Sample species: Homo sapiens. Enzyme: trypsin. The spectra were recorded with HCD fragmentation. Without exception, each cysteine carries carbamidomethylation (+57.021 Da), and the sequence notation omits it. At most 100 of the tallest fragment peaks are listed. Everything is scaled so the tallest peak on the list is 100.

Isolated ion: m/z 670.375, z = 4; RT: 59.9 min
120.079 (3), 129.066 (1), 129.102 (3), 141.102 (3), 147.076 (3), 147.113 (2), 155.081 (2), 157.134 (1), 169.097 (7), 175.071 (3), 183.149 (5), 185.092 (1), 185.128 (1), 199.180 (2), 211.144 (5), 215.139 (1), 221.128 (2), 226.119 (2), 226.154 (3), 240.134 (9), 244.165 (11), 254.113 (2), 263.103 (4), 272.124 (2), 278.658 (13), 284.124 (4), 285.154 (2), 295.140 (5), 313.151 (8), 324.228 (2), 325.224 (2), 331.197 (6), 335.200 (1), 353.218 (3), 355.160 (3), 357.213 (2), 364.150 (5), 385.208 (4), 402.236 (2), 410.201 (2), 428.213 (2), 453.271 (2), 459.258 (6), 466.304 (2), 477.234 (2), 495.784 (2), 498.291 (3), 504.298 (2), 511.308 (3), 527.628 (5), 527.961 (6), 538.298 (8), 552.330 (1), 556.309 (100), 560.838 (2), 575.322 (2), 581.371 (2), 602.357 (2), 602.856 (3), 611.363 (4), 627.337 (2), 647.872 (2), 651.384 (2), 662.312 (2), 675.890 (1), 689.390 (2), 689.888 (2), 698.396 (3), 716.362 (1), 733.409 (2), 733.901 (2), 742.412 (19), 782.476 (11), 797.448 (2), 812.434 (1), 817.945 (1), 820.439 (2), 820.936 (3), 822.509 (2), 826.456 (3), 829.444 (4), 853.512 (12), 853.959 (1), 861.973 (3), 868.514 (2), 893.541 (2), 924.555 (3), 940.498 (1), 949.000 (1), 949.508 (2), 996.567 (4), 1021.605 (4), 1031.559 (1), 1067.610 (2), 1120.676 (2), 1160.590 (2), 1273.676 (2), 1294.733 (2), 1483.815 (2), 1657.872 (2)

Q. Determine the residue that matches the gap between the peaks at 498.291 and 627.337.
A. Gap 129.046: glutamate (E), residue mass 129.043.

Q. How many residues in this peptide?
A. 26 residues.

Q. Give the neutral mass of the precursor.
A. The m/z less the proton mass (1.00728), all multiplied by 4, is 2677.471 Da.

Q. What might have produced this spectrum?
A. SSPLIEKLQANLTFDPAALLPGASPK (0.99)

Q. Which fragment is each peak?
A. y6 (556.309), y6(2+) (278.658), y9 (853.512), y2 (244.165), y8 (782.476), internal-PAA (240.134), internal-PGAS (313.151), y6-H2O (538.298), internal-PA (169.097), y5 (459.258), y3 (331.197), internal-PL (211.144), internal-TFD (364.150), internal-PL-CO (183.149), b15(2+) (829.444), b4 (385.208), internal-FD (263.103), y11 (1021.605), internal-DPA (284.124), b9 (996.567), internal-PA-CO (141.102), immonium F (120.079), y2-H2O (226.154), b15-NH3(2+) (820.936), internal-PAAL (353.218), y10 (924.555), y1-H2O (129.102), a2 (147.076), y11(2+) (511.308), b13(2+) (698.396), b2 (175.071), internal-DPAA (355.160), b5 (498.291), internal-PLIE (453.271), b3-H2O (254.113), internal-PLI (324.228), b15 (1657.872), internal-PGA (226.119), b18(2+) M+1 (949.508), b13-NH3(2+) (689.888), b10 (1067.610), b13-H2O(2+) (689.390), b12(2+) (647.872), y7-H2O (651.384), a4 (357.213), b15-H2O(2+) (820.439), b8 (868.514), internal-PGASP (410.201), b6 (627.337), internal-PG (155.081), b12 (1294.733), internal-LTFD (477.234), b3 (272.124), y1 (147.113), y5-H2O(2+) (221.128), y4 (402.236), internal-PAALL (466.304), y7(2+) (335.200), internal-SP (185.092), b18(2+) (949.000), internal-AL (185.128), internal-LT (215.139), b18-NH3(2+) (940.498), internal-GA (129.066), internal-AL-CO (157.134)

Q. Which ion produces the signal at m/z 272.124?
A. The signal at m/z 272.124 corresponds to b3, namely the first 3 residues (SSP), charge 1+.

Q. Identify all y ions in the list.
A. y1, y2, y3, y4, y5, y6, y7, y8, y9, y10 and y11.

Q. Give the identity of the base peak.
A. m/z 556.309 corresponds to y6, i.e. the last 6 residues (PGASPK), charge 1+.

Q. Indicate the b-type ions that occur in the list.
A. b2, b3, b4, b5, b6, b8, b9, b10, b12, b13, b15 and b18.